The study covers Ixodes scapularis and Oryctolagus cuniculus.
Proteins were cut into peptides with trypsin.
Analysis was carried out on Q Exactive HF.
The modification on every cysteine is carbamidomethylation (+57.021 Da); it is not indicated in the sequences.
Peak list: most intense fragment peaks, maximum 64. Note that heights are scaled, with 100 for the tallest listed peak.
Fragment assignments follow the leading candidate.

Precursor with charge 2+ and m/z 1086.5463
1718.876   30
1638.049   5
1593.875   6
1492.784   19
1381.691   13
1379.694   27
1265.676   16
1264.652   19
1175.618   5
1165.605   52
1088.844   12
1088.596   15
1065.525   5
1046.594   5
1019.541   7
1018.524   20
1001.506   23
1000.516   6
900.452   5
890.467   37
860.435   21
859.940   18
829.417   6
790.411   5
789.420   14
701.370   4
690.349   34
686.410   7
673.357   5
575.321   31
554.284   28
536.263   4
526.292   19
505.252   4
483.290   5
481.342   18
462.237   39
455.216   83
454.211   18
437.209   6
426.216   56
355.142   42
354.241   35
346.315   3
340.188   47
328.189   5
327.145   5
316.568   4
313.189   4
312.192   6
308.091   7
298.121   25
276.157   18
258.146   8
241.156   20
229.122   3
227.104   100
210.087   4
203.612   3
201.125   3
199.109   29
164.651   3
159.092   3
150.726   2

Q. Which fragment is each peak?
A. 276.157: y2 +EK | 462.237: y3 +W | 575.321: y4 +L | 690.349: y5 +D | 789.420: y6 +V | 890.467: y7 +T | 1018.524: y8 +Q | 1165.605: y9 +F | 1264.652: y10 +V | 1379.694: y11 +D | 1492.784: y12 +I | 1718.876: y14 +PE | 859.940: y14^2 | 298.121: b2 +(-17.03)-QW | 355.142: b3 +G | 454.211: b4 +V | 258.146: y2-18 | 1000.516: y8-18 | 1001.506: y8-17 | 327.145: a3 | 426.216: a4 | 199.109: internal-PE-28 | 201.125: internal-TV | 227.104: internal-PE | 328.189: internal-IDV | 340.188: internal-PEI | 455.216: internal-PEID | 554.284: internal-PEIDV | 159.092: immonium W | 860.435: y14^2+i

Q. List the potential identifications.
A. (-17.03)-QWGVPEIDVFQTVDLWEK - 0.99

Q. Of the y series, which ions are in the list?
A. y2, y3, y4, y5, y6, y7, y8, y9, y10, y11, y12 and y14.

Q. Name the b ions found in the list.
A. b2, b3 and b4.